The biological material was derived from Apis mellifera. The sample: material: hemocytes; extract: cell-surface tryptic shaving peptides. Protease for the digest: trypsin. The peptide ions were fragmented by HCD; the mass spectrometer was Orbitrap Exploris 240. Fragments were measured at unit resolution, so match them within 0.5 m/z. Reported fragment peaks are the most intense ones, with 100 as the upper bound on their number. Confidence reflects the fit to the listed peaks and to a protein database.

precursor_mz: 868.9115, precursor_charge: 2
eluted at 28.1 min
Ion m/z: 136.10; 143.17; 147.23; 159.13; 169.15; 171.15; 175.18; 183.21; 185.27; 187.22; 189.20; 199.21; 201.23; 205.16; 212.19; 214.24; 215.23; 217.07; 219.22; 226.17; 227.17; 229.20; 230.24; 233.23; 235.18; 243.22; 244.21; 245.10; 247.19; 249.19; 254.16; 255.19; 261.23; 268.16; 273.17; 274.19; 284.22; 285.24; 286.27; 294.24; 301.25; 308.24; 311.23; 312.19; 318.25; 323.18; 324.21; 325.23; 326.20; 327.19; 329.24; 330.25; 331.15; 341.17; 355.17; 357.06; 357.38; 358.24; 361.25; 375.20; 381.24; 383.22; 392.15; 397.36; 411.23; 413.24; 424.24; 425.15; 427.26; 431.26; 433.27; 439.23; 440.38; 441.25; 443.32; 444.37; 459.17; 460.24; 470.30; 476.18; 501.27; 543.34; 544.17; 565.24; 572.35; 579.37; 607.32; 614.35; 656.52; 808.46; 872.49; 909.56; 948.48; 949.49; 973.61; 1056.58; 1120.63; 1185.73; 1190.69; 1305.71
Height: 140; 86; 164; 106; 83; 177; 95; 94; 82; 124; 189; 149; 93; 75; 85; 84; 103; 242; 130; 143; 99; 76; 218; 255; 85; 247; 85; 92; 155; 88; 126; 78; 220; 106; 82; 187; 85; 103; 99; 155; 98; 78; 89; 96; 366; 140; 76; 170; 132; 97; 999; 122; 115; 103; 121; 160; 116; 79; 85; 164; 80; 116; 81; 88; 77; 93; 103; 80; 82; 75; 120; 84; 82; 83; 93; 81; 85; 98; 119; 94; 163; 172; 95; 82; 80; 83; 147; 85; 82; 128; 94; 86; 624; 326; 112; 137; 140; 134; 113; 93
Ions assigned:
| m/z | ion |
|---|---|
| 147.23 | y1 +K |
| 294.24 | y2 +M[Oxidation] |
| 565.24 | y5 +GDV |
| 872.49 | y8 +GHL |
| 973.61 | y9 +T |
| 1120.63 | y10 +F |
| 217.07 | b2 +SE |
| 274.19 | b3 +G |
| 375.20 | b4 +T |
| 199.21 | b2-H2O |
| 470.30 | b5-H2O |
| 189.20 | a2 |
| 460.24 | a5 |
Sequence: SEGTLEFTGHLGDVM[Oxidation]K
Reliability: fairly high
PTMs: oxidation on M15
Explained intensity: 14%
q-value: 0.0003
Species: Apis mellifera
Stretches of unproven order: S1-E2, L5-E6, G9-L11, G12-V14